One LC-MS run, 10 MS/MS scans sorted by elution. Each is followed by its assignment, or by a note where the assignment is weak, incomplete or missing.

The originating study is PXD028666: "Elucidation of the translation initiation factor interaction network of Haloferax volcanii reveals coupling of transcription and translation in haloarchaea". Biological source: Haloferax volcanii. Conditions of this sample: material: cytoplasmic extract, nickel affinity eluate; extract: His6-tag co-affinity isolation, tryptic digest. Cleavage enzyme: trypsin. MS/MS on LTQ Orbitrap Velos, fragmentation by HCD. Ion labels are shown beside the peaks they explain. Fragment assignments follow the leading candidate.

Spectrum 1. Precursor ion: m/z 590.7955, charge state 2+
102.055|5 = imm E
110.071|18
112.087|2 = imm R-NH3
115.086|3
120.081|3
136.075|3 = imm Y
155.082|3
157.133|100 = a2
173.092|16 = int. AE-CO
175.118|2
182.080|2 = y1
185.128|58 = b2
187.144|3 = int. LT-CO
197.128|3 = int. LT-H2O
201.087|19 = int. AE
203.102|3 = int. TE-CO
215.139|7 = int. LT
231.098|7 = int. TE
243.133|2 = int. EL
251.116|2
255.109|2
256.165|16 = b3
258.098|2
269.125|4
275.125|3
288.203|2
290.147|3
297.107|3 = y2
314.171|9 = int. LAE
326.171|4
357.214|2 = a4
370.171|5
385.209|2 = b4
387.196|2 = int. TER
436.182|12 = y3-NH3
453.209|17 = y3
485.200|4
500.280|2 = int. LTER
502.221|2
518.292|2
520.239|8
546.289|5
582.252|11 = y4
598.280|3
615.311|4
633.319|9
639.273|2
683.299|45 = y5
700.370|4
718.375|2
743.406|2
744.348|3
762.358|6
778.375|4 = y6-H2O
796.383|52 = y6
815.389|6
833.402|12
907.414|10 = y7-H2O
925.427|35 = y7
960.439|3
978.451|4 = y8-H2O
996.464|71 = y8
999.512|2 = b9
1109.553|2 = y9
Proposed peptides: {"ALAELTERDY": "firm, 99%"}
Backbone bonds with an ion: 9 of 9

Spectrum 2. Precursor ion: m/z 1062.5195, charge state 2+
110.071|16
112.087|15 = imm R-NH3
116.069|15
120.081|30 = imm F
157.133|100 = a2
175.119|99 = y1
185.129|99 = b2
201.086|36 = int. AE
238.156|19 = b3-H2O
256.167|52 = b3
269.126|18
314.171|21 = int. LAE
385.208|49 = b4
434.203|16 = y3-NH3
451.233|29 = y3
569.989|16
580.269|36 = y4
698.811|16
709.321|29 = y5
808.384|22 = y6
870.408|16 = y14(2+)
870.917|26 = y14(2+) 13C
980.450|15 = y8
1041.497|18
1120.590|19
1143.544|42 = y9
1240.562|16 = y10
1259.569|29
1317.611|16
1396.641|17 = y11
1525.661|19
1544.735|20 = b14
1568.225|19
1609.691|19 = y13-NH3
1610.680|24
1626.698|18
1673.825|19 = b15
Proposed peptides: {"ALAELTERD[-18.0106]YATVEEFER": "fair, 75%", "ALAELT[-18.0106]ERDYATVEEFER": "speculative, 5%", "ALAELTE[-18.0106]RDYATVEEFER": "speculative, 5%"}

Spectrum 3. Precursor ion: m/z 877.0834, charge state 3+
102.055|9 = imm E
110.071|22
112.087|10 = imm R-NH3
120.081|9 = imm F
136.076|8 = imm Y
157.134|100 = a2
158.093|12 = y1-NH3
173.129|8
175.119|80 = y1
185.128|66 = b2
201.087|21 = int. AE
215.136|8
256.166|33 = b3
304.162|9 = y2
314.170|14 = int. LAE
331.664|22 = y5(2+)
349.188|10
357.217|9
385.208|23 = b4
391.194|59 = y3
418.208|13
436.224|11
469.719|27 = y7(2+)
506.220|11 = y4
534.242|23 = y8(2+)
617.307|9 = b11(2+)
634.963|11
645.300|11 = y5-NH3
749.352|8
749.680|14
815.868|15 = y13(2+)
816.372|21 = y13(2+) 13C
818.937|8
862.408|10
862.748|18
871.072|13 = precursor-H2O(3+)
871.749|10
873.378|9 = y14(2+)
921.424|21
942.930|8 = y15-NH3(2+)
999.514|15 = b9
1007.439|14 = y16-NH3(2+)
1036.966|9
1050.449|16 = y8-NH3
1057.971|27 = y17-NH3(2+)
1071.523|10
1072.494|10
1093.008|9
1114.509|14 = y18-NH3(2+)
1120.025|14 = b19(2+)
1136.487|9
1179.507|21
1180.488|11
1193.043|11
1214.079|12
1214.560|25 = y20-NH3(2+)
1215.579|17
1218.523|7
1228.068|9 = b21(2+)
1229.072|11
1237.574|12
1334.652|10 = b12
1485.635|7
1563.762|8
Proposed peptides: {"ALAELTERDYATVEEFERDSER": "fair, 75%", "something else": "speculative, 25%"}

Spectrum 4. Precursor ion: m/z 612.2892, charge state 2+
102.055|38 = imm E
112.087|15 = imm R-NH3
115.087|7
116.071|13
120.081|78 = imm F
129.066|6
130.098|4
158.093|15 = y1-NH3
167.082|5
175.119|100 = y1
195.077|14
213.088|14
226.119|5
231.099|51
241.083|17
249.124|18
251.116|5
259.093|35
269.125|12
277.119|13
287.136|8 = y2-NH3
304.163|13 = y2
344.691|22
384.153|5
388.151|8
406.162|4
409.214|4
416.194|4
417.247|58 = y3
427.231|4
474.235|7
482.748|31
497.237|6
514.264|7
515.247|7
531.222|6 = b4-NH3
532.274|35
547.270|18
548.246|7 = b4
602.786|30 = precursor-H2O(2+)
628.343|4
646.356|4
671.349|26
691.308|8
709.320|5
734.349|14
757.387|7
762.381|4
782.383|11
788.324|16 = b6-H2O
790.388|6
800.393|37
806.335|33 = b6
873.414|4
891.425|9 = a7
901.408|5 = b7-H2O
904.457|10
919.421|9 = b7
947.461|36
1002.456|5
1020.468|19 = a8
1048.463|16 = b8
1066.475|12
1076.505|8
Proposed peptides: {"FDEREELER picked at isotope +1": "good, 95%"}
Backbone bonds with an ion: 4 of 8

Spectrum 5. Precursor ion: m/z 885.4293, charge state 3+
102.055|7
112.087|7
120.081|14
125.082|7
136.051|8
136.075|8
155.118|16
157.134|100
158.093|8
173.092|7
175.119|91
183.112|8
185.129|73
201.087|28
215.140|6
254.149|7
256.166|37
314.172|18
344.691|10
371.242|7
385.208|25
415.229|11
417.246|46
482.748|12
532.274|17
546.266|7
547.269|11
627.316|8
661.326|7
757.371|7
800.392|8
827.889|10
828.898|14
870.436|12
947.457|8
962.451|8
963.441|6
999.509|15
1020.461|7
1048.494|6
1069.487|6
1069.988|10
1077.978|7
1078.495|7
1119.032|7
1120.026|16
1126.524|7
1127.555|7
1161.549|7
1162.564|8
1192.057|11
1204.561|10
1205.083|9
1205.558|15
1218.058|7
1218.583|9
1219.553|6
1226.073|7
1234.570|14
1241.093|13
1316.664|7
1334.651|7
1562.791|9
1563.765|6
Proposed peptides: no peptide assigned

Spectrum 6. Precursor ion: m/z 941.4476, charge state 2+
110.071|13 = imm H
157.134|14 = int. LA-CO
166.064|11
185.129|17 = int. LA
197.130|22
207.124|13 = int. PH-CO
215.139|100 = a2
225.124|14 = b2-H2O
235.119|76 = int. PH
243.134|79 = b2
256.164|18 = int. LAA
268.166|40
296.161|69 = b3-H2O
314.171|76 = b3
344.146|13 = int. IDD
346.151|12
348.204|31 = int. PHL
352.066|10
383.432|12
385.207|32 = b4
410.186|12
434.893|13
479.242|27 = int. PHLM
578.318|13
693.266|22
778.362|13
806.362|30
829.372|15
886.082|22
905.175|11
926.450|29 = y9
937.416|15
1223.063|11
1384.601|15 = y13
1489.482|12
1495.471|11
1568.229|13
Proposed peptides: {"ELAAIDDVEPHLMVDGAS": "good, 90%"}
Backbone bonds with an ion: 5 of 17

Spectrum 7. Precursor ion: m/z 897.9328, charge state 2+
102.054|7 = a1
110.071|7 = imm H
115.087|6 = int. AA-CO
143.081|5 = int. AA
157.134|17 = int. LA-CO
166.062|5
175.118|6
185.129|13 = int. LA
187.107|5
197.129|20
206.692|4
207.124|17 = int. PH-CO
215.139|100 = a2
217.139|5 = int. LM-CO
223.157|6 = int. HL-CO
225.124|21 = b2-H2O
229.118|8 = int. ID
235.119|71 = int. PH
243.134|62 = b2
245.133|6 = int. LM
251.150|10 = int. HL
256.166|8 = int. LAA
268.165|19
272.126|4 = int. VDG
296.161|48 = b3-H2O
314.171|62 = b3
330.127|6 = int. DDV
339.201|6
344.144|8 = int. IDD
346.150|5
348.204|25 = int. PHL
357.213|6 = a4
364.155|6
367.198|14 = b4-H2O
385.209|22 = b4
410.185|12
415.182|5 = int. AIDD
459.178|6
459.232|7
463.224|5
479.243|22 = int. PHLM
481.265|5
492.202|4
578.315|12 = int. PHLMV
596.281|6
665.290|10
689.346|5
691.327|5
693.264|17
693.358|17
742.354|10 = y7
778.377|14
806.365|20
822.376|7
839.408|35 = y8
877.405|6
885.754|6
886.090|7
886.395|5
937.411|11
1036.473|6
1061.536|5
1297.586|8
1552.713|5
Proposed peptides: {"ELAAIDDVEPHLMVDGA": "good, 90%"}
Backbone bonds with an ion: 5 of 16

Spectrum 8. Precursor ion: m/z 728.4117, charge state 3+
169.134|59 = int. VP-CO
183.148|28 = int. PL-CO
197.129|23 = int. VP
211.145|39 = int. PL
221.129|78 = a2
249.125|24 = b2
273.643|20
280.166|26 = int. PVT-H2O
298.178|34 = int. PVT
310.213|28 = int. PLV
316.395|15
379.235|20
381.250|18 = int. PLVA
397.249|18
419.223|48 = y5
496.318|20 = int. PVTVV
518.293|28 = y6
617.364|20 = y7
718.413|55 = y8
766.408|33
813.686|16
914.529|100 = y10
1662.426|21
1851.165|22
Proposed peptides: {"TFPLVAAANEVGVPVTVVGSGAK": "good, 90%"}
Backbone bonds with an ion: 6 of 22

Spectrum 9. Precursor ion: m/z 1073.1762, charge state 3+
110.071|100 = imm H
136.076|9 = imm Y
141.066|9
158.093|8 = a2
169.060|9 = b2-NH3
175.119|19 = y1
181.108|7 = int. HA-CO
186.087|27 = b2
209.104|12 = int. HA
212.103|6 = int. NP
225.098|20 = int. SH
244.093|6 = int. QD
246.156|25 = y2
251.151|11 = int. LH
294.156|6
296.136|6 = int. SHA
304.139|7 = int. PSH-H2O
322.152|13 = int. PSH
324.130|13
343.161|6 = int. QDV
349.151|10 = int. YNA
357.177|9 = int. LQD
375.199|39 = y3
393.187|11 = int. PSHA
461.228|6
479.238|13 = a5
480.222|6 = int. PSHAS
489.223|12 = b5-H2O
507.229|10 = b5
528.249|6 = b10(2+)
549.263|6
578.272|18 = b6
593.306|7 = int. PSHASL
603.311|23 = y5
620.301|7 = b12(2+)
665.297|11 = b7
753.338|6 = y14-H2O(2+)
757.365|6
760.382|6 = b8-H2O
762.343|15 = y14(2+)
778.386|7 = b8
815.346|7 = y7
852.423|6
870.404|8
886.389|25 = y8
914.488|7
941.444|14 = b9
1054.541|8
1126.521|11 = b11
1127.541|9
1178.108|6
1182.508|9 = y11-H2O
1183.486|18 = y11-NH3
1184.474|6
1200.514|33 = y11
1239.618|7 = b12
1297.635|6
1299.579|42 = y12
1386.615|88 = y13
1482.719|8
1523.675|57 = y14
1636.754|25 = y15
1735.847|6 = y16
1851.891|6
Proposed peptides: {"ANPSHASLYNALQDVLHSVQGEADD[-18.0106]LDEAR": "tentative, 45%", "ANPSHASLYNALQDVLHSVQGEAD[-18.0106]DLDEAR": "tentative, 45%"}

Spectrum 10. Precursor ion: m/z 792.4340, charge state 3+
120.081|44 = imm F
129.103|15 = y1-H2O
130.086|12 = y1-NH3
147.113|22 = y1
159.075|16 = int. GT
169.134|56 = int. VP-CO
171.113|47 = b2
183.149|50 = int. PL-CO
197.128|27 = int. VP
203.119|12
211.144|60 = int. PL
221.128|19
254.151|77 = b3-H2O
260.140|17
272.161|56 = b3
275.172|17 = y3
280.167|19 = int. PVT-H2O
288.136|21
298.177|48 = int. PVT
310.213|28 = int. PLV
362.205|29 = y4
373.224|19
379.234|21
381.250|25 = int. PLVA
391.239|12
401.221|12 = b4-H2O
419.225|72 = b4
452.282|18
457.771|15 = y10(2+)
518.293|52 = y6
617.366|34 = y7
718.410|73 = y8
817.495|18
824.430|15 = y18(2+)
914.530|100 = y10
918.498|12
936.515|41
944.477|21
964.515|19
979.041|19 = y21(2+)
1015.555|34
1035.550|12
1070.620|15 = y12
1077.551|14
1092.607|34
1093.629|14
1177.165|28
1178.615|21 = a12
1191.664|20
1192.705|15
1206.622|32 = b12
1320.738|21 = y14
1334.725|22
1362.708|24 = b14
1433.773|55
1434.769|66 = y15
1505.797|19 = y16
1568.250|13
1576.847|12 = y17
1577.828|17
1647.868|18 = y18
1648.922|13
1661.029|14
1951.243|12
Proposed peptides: {"IGTFPLVAAANEVGVPVTVVGSGAK, carrying a sodium ion in place of a proton (+21.982 Da) at an undetermined site": "good, 90%"}